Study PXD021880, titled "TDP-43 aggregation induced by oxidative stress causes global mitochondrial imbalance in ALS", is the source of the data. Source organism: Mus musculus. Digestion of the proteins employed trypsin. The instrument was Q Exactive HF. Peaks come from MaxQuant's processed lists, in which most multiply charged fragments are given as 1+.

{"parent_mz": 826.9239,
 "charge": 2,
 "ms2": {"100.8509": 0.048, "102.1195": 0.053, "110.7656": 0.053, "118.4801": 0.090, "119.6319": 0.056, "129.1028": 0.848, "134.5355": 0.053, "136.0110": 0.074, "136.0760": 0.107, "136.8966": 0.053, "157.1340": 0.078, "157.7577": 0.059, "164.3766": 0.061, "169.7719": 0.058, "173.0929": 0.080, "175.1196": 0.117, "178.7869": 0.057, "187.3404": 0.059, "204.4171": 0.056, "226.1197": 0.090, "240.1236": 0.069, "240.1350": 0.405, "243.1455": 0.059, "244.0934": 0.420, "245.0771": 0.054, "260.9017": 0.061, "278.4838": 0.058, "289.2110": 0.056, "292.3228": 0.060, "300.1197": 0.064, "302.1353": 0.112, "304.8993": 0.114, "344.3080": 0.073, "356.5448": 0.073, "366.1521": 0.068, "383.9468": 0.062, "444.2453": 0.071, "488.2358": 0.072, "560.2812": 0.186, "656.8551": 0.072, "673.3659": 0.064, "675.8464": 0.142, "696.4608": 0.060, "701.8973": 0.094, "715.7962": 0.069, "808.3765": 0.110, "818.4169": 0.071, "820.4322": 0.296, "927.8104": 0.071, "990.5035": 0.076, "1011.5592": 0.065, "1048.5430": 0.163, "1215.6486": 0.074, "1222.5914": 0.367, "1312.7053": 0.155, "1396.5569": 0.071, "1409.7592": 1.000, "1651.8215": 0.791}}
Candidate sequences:
1. ENPPPKPDFSQLQR (confidence 0.90)
Modified residues: none | Calculated mass: 1651.8318 Da | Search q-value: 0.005 | From protein: Histone chaperone ASF1B (Asf1b, Q9DAP7) | Protein positions: 124-137 | Organism: Mus musculus | Neutral mass: 1651.833 Da
Annotated peaks: 175.1196 [y1], 990.5035 [y8], 1215.6486 [y10], 1312.7053 [y11], 656.8551 [y11^2], 1409.7592 [y12], 244.0934 [b2], 675.8464 [b12^2], 818.4169 [p-NH3^2]